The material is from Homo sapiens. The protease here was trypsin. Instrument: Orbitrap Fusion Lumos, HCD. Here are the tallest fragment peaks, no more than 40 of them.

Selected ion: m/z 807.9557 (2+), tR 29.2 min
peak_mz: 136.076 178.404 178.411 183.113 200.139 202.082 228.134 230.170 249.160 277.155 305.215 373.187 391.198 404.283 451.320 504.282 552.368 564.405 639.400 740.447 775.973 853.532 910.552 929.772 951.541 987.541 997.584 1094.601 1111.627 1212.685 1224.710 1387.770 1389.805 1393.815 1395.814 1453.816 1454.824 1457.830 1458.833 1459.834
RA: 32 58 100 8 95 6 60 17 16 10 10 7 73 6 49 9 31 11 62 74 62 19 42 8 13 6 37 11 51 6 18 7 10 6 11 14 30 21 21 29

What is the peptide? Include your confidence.
NIYLNSGLTSTK(+304.21) (confident, 99%)

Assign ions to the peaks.
imm(Y) (136.076), a2 (200.139), int NS (202.082), b2 (228.134), int IY-CO (249.160), int IY (277.155), intact tag (305.215), b3-H2O (373.187), b3 (391.198), y1 (451.320), b4 (504.282), y2 (552.368), y3 (639.400), y4 (740.447), y5 (853.532), y6 (910.552), y7 (997.584), y8-NH3 (1094.601), y8 (1111.627), y9 (1224.710), y10 (1387.770)

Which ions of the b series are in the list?
b2, b3 and b4.

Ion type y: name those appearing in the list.
y1, y2, y3, y4, y5, y6, y7, y8, y9 and y10.

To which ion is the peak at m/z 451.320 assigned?
The annotation at m/z 451.320 is y1, which stands for the last residue (K), charge 1+.

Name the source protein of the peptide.
Disintegrin and metalloproteinase domain-containing protein 17 (ADAM17, P78536), residues 377 to 388.